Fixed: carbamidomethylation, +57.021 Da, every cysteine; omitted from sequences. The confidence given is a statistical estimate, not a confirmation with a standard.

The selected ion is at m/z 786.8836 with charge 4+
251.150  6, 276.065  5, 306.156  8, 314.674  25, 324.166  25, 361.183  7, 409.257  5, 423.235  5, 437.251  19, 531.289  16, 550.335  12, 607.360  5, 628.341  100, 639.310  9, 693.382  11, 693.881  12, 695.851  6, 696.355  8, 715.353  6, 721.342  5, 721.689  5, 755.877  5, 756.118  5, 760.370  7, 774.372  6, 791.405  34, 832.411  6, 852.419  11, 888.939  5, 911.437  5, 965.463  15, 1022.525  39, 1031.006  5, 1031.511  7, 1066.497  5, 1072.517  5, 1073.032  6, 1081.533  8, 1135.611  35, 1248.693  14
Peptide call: unassigned

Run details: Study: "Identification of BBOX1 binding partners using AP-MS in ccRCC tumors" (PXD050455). Sampled organism(s): Homo sapiens. Recorded for this sample: material: cell-derived xenograft tumor; extract: HA-agarose immunoprecipitate, tryptic digest. Digested with trypsin. The fragmentation method was HCD, and the measurements were made on Q Exactive HF.